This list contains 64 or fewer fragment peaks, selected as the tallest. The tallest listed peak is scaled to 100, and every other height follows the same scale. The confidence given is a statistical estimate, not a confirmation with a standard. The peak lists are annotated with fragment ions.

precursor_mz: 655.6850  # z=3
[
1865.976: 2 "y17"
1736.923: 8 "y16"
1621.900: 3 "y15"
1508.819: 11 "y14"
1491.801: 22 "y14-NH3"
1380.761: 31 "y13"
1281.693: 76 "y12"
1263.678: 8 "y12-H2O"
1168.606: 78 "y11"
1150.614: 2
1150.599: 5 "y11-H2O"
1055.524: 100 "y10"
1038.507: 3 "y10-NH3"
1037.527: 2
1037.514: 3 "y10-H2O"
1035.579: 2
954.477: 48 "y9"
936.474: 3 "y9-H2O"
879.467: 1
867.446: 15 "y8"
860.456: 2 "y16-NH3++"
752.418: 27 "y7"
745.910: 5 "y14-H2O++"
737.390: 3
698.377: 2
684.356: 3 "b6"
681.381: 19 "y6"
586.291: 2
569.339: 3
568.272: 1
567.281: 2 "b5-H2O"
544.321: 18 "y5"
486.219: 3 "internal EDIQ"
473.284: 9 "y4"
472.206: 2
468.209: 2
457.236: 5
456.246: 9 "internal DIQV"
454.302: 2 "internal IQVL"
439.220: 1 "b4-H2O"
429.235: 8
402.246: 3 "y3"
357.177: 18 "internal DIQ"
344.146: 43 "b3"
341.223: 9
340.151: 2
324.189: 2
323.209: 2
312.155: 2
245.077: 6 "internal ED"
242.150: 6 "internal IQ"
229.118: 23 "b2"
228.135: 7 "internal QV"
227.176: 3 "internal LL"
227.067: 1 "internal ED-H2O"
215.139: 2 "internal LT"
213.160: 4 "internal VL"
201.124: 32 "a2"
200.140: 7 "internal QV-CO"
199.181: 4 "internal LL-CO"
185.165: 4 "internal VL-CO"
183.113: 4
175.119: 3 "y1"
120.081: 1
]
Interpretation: VEDIQVLLTSDAHAANLR
ID confidence: confident
Modifications: none | Formula: C84H141N25O29 | Precursor mass error: +0.2 ppm | Share of listed intensity explained: 92% | Bond coverage: 16 of 17 | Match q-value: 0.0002 | Organism: Trichoplusia ni | Precursor neutral mass: 1964.033 Da

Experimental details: The study's record names Spodoptera frugiperda and Trichoplusia ni. Sample conditions: strain: High Five; material: cells; extract: tryptic peptides, high pH reversed-phase prefractionated; method: MaxQuant Andromeda peak list, HCD FTMS. Cleavage enzyme: trypsin. The peak lists were processed by MaxQuant, which moves fragments of known charge to their 1+ m/z.